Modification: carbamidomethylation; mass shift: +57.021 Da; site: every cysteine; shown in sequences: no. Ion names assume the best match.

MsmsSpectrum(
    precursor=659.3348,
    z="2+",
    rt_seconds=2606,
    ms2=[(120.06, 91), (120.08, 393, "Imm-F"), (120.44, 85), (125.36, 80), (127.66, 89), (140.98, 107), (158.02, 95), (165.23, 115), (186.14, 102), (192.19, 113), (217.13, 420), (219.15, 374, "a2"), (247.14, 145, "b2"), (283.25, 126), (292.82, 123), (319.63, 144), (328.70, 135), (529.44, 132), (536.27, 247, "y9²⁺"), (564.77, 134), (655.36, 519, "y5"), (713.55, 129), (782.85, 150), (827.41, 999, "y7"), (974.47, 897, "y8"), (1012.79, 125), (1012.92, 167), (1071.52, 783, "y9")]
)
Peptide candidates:
  FVPFGDGLFYR	90%
Mods: none
Chemical formula: C66H88N14O15
Calculated monoisotopic mass: 1316.6554 Da
Explained intensity: 62%
Bond coverage: 4 of 10
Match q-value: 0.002
Protein match: VWFA domain-containing protein (Fjoh_2058, A5FI82)

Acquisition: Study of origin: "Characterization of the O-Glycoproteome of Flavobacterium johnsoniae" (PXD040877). The sample was taken from Flavobacterium johnsoniae UW101. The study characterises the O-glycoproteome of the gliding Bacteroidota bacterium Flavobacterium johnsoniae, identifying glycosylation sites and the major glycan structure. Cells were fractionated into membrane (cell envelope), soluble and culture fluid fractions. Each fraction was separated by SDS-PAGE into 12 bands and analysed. Recorded for this sample: strain: UW101; extract: SDS-PAGE gel bands, trypsin digest. Proteins were subjected to digestion with trypsin. Measurements were performed with Orbitrap Fusion Lumos as the instrument.